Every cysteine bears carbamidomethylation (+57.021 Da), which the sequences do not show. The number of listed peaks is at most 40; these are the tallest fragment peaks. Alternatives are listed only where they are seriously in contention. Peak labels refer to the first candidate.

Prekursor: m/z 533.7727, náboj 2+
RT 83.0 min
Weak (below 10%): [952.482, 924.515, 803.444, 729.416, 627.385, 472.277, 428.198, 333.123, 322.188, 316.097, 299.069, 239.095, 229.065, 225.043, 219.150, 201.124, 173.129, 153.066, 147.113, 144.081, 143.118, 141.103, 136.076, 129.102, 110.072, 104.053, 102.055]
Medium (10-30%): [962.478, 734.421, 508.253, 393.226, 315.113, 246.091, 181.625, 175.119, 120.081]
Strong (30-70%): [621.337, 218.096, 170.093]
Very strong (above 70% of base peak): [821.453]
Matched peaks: y1 175.12; y2 322.19; y3 393.23; y4 508.25; y5 621.34; y6 734.42; y7 821.45; b2 246.09; b3 333.12; y7-H2O 803.44; b2-NH3 229.07; b3-H2O 315.11; b3-NH3 316.10; b4-H2O 428.20; a2 218.10; internal SI-CO 173.13; internal SI 201.12; imm. M 104.05; imm. F 120.08
Candidate: NMSILDAFR
Match confidence: 99%
Mods: none | Matched intensity: 71% | Backbone bonds with an ion: 7 of 8 | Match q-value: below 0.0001 | Species: Cricetulus griseus | Precursor neutral mass: 1065.531 Da

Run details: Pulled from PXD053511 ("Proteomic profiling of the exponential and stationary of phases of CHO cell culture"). The sample is from Cricetulus griseus. The sample: strain: CHO-K1GS (non-antibody producing); material: cell pellet; medium: CD FortiCHO with 4 mM L-glutamine; treatment: cycloheximide before harvest; dose: 100 µg/ml for 5 min; time: 96 h (exponential phase). Proteolysis was carried out with trypsin. Acquired on Orbitrap Eclipse with HCD.